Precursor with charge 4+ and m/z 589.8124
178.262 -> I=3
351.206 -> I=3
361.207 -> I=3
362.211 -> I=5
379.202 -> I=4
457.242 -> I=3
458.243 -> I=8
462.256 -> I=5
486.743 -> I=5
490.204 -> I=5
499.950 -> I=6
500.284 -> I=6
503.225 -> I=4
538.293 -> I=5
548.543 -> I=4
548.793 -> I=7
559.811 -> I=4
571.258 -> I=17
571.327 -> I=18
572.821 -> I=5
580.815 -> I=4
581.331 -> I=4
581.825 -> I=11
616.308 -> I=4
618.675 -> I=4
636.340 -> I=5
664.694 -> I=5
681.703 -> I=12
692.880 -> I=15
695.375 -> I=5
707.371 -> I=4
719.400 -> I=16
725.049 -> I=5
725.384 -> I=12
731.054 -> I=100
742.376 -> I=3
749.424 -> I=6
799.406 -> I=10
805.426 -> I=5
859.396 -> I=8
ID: QVKSQRSQTDLLIDQLHEAF, 90%
Molecular formula: C102H166N30O34 | Theoretical neutral mass: 2355.2183 Da | Explained intensity: 50%
Annotated peaks: 462.26 -> b12³⁺; 486.74 -> y8²⁺; 499.95 -> b13³⁺; 500.28 -> b13³⁺ isotope; 503.23 -> y4; 538.29 -> b14³⁺; 616.31 -> y5; 618.68 -> b16³⁺; 636.34 -> b11²⁺; 692.88 -> b12²⁺; 707.37 -> b18³⁺; 731.05 -> b19³⁺; 749.42 -> b13²⁺; 859.40 -> y7

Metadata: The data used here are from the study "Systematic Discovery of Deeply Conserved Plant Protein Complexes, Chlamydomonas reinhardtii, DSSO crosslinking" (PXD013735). The sample material stems from Chlamydomonas reinhardtii. Sample details: run type: fraction series; strain: UTEX 90; material: whole-cell native extract; treatment: DSSO crosslinking (0.5 mM, 1 hour); extract: size exclusion chromatography fraction of native extract; fraction: SEC fraction 15. Cleaved with chymotrypsin. Fragment spectra were generated by CID and measured on Orbitrap Fusion Lumos.